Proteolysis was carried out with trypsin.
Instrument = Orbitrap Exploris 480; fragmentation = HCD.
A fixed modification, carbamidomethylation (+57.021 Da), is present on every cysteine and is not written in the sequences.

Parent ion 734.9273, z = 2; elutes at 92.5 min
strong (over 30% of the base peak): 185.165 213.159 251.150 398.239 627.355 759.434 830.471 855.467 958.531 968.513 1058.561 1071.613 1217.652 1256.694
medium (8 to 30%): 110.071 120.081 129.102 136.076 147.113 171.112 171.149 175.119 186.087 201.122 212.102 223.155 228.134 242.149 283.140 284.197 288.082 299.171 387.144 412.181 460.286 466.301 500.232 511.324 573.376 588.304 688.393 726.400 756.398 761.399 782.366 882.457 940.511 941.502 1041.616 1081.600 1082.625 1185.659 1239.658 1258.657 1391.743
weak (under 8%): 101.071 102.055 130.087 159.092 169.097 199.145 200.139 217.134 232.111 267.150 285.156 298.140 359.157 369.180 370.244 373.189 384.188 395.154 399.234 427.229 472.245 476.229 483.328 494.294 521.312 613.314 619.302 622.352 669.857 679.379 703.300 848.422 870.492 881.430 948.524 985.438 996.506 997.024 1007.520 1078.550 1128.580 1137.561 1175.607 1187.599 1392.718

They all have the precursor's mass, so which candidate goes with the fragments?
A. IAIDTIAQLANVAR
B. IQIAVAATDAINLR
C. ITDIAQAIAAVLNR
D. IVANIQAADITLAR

Candidate D. Matched b and y ions by option: 1 for A, 2 for B, 1 for C and 14 for D.

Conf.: secure
Peak assignments:
* 958.531 = y9
* 185.165 = a2
* 830.471 = y8
* 213.159 = b2
* 1256.694 = y12
* 759.434 = y7
* 398.239 = b4
* 1071.613 = y10
* 1185.659 = y11
* 175.119 = y1
* 941.502 = y9-NH3
* 573.376 = y5
* 688.393 = y6
* 284.197 = b3
* 511.324 = b5
* 299.171 = internal-ANI
* 460.286 = y4
* 940.511 = y9-H2O
* 1239.658 = y12-NH3
* 285.156 = internal-VAN
* 370.244 = a4
* 101.071 = imm Q
* 483.328 = a5
* 494.294 = b5-NH3
* 427.229 = internal-ANIQ
* 622.352 = b6-NH3
Probable second peptide in the scan: DGDVLIVEPGAQVR/2 at m/z 734.40, with b3 288.082, b5 500.232, b6 613.314, y6 627.355, y7 756.398, y8 855.467